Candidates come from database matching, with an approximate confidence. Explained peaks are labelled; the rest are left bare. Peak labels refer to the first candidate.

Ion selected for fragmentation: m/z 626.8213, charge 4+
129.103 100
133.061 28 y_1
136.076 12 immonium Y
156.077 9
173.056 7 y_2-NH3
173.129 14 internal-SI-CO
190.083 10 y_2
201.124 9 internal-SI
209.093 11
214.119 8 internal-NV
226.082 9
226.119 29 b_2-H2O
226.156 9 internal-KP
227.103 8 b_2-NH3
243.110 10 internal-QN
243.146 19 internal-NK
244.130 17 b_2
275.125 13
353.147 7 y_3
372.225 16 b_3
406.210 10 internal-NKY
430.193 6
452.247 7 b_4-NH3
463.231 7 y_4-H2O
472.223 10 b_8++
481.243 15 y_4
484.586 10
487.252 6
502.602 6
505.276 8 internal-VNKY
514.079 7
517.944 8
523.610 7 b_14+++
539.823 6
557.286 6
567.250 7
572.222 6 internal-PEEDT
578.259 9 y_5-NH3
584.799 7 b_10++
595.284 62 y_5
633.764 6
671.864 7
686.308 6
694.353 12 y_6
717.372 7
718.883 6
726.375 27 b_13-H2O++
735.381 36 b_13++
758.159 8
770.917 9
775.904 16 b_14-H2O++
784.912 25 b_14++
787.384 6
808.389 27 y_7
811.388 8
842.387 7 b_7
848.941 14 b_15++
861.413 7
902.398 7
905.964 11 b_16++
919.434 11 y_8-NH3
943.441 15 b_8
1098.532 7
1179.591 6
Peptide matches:
1. DKKPEEDTPKSITVQNVNKYGN | high, 98%
Modifications: none | Formula: C107H174N30O39 | Monoisotopic mass: 2503.2554 Da | Precursor mass error: +0.3 ppm | Backbone bonds with an ion: 14 of 21 | Protein match: Ankyrin repeat domain-containing protein 17 isoform X1 (LOC113496677, A0A7E5VUF2) | Organism: Trichoplusia ni | Measured neutral mass: 2503.256 Da | Residues whose order the peaks leave open: D1-K2, P4-D7, P9-K10, S11-T13

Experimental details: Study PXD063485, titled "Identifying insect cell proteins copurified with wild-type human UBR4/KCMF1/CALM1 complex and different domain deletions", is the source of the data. Source species: Trichoplusia ni. Experimental condition: strain: High Five cells; material: purified recombinant human UBR4/KCMF1/CALM1 complex with copurified insect proteins; extract: HisTrap affinity and size-exclusion purification. Enzyme: Asp-N. MS/MS on Orbitrap Exploris 480, fragmentation by HCD.